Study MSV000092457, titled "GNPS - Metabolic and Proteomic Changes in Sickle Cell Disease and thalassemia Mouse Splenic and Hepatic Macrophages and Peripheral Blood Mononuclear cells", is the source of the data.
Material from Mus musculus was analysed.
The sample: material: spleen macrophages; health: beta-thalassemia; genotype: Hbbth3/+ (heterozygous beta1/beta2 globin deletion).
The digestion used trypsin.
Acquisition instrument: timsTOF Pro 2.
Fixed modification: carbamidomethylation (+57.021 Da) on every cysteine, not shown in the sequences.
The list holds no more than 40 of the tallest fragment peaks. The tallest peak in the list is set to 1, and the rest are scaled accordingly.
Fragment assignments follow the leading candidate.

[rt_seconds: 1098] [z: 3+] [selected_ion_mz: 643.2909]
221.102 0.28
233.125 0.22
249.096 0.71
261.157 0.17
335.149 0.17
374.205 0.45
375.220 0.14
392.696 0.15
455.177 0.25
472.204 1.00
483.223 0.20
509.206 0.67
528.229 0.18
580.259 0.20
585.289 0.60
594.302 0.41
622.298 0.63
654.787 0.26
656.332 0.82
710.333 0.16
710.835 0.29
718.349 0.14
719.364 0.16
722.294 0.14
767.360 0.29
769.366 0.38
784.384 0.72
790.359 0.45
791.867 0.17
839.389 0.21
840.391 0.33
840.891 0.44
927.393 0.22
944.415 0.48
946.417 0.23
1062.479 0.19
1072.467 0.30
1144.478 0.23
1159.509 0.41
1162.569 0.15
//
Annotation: a2 (221.102), b2 (249.096), internal-LF (261.157), y2 (335.149), internal-PYL (374.205), y6(2+) (392.696), y3-NH3 (455.177), y3 (472.204), b4 (509.206), y8-NH3(2+) (528.229), y9(2+) (580.259), y4 (585.289), a5 (594.302), b5 (622.298), y5 (656.332), y11(2+) (710.333), y6-NH3 (767.360), b6 (769.366), y6 (784.384), y12(2+) (791.867), y13(2+) (840.391), y13(2+) 13C (840.891), y7-NH3 (927.393), y7 (944.415), y8 (1072.467), b9 (1144.478), y9 (1159.509)
Candidates: {"[-17.0265]-QHPYLFSQCQAIHCR": 0.99}
PTMs: cyclisation to pyroglutamate on the N-terminus
Error: -5.6 ppm
Intensity explained: 80%
From protein: Leukotriene A-4 hydrolase (Lta4h, P24527)
Protein positions: 128-142
Organism: Mus musculus
Observed mass: 1926.851 Da